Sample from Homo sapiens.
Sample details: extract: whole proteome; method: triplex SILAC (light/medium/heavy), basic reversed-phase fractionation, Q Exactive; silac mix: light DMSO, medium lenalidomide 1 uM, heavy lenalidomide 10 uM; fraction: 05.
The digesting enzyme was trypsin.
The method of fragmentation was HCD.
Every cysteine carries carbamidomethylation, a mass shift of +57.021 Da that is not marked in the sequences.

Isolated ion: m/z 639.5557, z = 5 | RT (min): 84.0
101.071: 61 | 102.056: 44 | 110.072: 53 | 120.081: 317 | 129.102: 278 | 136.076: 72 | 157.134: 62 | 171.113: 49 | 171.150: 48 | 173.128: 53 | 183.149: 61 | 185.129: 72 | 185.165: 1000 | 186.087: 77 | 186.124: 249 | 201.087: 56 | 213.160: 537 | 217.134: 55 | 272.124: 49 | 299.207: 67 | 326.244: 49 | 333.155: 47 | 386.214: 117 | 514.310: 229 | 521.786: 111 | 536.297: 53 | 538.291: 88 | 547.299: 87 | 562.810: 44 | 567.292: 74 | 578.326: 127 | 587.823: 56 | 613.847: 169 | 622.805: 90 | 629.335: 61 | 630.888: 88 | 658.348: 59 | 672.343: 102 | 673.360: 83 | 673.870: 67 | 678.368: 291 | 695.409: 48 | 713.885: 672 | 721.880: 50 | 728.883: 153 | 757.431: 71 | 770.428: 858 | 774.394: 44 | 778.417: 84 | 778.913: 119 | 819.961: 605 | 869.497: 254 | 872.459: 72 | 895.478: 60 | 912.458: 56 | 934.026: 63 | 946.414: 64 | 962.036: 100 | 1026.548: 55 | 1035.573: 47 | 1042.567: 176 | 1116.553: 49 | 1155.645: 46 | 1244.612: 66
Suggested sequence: LVLGKPLGEGCFGQVVLAEAIGLDKDKPNR
Reliability: confident
Modified residues: only the fixed ones
Calculated mass: 3192.7329 Da
Precursor mass error: +2.9 ppm
Share of listed intensity explained: 78%
From protein: Fibroblast growth factor receptor 1 (FGFR1, P11362)
Neutral mass: 3192.742 Da
Stretches of unproven order: L1-V2, G4-C11, G13-Q14, G22-L23, P28-R30
Assignments: [(101.071, "imm(Q)"), (102.056, "imm(E)"), (120.081, "imm(F)"), (157.134, "int(LA-CO)"), (171.113, "int(LG)"), (185.129, "int(LA)"), (185.165, "a2"), (186.087, "int(GQ)"), (186.124, "int(GK)"), (201.087, "int(AE)"), (213.160, "b2"), (272.124, "int(AEA)"), (299.207, "int(LGK)"), (326.244, "b3"), (333.155, "int(FGQ)"), (386.214, "y3"), (514.310, "y4"), (521.786, "y9 2+"), (562.810, "b11 2+"), (578.326, "y10 2+"), (613.847, "y11 2+"), (629.335, "y5"), (678.368, "y12 2+"), (713.885, "y13 2+"), (728.883, "b14 2+"), (757.431, "y6"), (770.428, "y14 2+"), (778.417, "b15 2+"), (778.913, "b15 2+ 13C"), (819.961, "y15 2+"), (869.497, "y16 2+"), (872.459, "y7"), (962.036, "y18 2+"), (1035.573, "y19 2+"), (1042.567, "y9"), (1155.645, "y10")]